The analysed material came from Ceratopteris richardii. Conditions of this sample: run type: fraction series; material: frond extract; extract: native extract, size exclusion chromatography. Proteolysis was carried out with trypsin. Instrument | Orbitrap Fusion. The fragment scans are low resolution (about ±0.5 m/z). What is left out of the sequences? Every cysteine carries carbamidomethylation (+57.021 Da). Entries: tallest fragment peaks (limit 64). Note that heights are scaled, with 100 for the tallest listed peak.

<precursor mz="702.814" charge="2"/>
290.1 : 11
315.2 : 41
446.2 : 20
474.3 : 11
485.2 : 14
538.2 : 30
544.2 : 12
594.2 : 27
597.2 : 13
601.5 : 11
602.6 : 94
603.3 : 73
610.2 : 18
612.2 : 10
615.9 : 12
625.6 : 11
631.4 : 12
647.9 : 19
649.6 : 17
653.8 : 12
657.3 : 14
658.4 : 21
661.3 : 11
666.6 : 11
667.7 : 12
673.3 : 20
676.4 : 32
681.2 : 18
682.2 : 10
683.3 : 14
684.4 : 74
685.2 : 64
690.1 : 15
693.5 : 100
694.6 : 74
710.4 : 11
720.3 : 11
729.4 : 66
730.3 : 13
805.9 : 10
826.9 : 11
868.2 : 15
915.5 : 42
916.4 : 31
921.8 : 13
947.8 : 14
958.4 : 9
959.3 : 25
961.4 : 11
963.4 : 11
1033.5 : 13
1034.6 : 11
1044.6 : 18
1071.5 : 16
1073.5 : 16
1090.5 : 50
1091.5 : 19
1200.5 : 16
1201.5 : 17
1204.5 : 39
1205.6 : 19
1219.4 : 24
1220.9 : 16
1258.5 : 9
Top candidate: SICEWGQNDPAK
Posterior probability: 99%
Monoisotopic mass: 1403.6140 Da | Explained intensity: 41% | Bond coverage: 7 of 11 | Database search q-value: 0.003 | Protein match: Alpha-galactosidase (KP509_32G023700, A0A8T2QT81) | Specificity: one end was not made by the enzyme | Residues the ladder does not order: S1-I2, G6-Q7, N8-D9, P10-A11
Ion assignments: 693.5 -> parent-H2O^2+; 602.6 -> y10^2+; 729.4 -> y7; 1090.5 -> b9; 915.5 -> y8; 315.2 -> y3; 1204.5 -> y10; 676.4 -> b5; 916.4 -> y8 M+1; 658.4 -> b5-H2O; 1205.6 -> y10 M+1; 1091.5 -> b9 M+1; 1044.6 -> y9; 1073.5 -> b9-NH3; 730.3 -> y7 M+1; 544.2 -> y5; 1258.5 -> b11; 958.4 -> b8-NH3